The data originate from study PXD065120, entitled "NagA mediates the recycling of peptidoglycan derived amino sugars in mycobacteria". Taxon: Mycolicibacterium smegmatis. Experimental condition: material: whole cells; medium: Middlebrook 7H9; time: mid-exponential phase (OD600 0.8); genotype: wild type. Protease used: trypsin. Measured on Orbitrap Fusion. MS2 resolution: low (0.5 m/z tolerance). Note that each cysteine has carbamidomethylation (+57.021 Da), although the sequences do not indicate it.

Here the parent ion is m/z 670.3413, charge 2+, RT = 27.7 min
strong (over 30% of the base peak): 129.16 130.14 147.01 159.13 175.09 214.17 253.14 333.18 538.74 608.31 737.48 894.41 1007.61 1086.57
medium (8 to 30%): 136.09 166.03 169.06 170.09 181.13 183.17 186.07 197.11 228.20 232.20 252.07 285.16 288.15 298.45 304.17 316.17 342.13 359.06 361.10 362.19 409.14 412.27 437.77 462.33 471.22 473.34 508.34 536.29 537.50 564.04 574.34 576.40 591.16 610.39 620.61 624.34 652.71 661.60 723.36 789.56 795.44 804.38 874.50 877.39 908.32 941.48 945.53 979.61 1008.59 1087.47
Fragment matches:
  147.01 y1+
  333.18 y2+
  574.34 y5+
  804.38 y7+
  941.48 y8+
  471.22 y8++
  564.04 y10++
  214.17 b2+
  285.16 b3+
  536.29 b5+
  894.41 b9+
  1007.61 b10+
  129.16 y1-H2O+
  316.17 y2-NH3+
  197.11 b2-NH3+
  877.39 b9-NH3+
  186.07 a2+
  508.34 a5+
  661.60 prec-H2O++
  159.13 immonium W
  1008.59 b10+ M+1
First choice: VNANHTEGAIWK
Confidence: confident, 99%
Mods: none; Mass error: -0.0 ppm; Backbone bonds with an ion: 8 of 11; Species: Mycolicibacterium smegmatis; Measured neutral mass: 1338.668 Da; Stretches of unproven order: V1-N2, T6-E7, G8-A9